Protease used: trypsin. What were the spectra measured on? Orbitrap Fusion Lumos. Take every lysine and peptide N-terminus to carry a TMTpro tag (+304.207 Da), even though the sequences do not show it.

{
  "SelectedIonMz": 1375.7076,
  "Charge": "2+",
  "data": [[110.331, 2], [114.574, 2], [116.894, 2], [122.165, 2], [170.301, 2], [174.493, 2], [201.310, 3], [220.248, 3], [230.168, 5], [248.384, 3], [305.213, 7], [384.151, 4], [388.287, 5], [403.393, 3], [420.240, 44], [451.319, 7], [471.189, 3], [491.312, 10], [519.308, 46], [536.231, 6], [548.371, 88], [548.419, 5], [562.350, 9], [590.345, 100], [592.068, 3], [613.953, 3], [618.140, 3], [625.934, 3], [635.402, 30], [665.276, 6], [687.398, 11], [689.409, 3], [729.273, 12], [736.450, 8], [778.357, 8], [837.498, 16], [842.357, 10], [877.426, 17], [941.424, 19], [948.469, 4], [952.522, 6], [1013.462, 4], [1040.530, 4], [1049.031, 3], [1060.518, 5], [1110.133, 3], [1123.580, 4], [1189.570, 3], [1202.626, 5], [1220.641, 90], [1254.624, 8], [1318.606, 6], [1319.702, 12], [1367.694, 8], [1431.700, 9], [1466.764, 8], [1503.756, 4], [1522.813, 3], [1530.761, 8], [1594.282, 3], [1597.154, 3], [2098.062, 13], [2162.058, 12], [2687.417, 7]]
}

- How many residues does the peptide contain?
  20 residues long.

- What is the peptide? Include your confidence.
  DVAPPM[+15.9949]EEEIVPGNDTTSPK
ID confidence: confident, 99%

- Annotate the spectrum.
  590.345 b(3)
1220.641 y(9)
548.371 y(2)
519.308 b(2)
420.240 b(1)
635.402 y(3)
837.498 y(5)
1319.702 y(10)
729.273 int PPM[+15.9949]EEE
687.398 b(4)
491.312 a(2)
562.350 a(3)
1431.700 b(10)
1367.694 b(10)-CH4SO
1530.761 b(11)
736.450 y(4)
1466.764 b(11)-CH4SO
305.213 intact tag
451.319 y(1)
1318.606 b(9)
952.522 y(6)
1060.518 b(7)
1202.626 y(9)-H2O
1123.580 y(8)
384.151 int PGND
1189.570 b(8)
471.189 int PPM[+15.9949]E